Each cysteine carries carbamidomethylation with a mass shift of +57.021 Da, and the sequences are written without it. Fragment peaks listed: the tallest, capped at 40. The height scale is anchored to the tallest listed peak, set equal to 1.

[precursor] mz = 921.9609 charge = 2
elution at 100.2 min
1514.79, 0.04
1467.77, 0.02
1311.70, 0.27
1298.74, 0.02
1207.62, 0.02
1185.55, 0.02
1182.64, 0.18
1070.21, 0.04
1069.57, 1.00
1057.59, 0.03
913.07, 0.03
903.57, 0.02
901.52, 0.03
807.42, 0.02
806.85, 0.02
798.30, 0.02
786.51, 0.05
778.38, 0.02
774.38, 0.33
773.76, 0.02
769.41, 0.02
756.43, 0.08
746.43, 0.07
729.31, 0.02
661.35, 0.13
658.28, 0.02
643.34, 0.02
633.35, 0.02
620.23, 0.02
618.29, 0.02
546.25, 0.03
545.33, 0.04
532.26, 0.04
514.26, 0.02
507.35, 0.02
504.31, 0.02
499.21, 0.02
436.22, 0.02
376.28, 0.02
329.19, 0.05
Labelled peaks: 329.19 y3 +GPR | 545.33 y5 +TD | 658.28 y6 +L | 786.51 y7 +Q | 901.52 y8 +D | 1069.57 y10 +PA | 1182.64 y11 +L | 1311.70 y12 +E | 1467.77 y14 +GV | 376.28 b3 +FLD | 532.26 b5 +GV | 661.35 b6 +E | 774.38 b7 +L | 1057.59 b10 +PAD | 1185.55 b11 +Q | 1298.74 b12 +L | 1514.79 b14 +TD | 769.41 y7-17 | 514.26 b5-18 | 643.34 b6-18 | 756.43 b7-18 | 504.31 a5 | 633.35 a6 | 746.43 a7 | 913.07 precursor-18^2+
Top candidate: FLDGVELPADQLTDGPR
Estimated probability: 0.99
Monoisotopic mass: 1841.9159 Da
Intensity explained: 89%
Bonds covered: 9 of 16
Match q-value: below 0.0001
Taxon: Prymnesium parvum

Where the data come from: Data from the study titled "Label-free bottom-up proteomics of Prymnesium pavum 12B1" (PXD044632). Organism: Prymnesium parvum. Sample details: strain: 12B1; material: lyophilized cell pellet; extract: tryptic peptides (urea/SDS lysate). Cleavage enzyme: trypsin. Acquisition details: instrument Orbitrap Fusion, fragmentation CID. Fragments were measured at unit resolution, so match them within 0.5 m/z.